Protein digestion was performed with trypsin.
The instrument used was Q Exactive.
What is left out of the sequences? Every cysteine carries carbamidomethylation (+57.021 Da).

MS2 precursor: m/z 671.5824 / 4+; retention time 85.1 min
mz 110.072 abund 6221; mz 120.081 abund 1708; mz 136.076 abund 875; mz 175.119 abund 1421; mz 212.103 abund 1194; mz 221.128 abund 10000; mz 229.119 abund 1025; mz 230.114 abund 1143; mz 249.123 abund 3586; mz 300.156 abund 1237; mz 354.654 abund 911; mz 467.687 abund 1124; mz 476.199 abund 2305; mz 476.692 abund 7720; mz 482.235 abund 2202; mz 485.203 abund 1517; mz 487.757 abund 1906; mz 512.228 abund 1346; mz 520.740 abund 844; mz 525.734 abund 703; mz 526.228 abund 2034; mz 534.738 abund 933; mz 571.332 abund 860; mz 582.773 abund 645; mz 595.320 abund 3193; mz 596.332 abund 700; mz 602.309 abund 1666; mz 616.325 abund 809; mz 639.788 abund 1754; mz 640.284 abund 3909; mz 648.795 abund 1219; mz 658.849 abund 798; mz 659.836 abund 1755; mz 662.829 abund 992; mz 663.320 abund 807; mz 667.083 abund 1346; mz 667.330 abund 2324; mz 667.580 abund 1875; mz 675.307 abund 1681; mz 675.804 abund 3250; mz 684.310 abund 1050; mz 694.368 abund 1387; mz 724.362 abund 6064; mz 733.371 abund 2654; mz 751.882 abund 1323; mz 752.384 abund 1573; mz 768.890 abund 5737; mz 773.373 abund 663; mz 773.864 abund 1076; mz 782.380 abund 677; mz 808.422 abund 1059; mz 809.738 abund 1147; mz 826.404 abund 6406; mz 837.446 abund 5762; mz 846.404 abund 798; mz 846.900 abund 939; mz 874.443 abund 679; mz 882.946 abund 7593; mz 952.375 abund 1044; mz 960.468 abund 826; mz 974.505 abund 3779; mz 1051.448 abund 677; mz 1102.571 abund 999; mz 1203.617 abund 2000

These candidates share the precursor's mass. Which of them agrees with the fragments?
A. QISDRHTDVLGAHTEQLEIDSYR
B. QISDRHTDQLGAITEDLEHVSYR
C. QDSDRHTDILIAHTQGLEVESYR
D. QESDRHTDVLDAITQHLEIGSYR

D, that is, QESDRHTDVLDAITQHLEIGSYR. Matched b and y ions by option: 2 for A, 2 for B, 5 for C and 18 for D.

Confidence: very strong
Peak assignments: {"y1": 175.12, "y4": 482.24, "y5": 595.32, "y6": 724.36, "y7": 837.45, "y8": 974.51, "y8++": 487.76, "y9": 1102.57, "y10": 1203.62, "y10++": 602.31, "y11++": 658.85, "y12++": 694.37, "y13++": 751.88, "y14++": 808.42, "b8++": 485.20, "b9++": 534.74, "b11++": 648.80, "b12++": 684.31, "b8-NH3": 952.38, "b8-H2O++": 476.20, "b8-NH3++": 476.69, "b9-NH3": 1051.45, "b9-H2O++": 525.73, "b9-NH3++": 526.23, "b10-NH3++": 582.77, "b11-H2O++": 639.79, "b11-NH3++": 640.28, "b12-H2O++": 675.31, "b12-NH3++": 675.80, "b14-H2O++": 782.38, "b15-H2O++": 846.40, "b15-NH3++": 846.90, "a2": 230.11, "precursor-H2O++++": 667.08, "precursor-NH3++++": 667.33, "internal-LD": 229.12, "internal-LDA": 300.16, "H immonium": 110.07, "Y immonium": 136.08, "precursor-NH3++++ M+1": 667.58, "y13++ M+1": 752.38}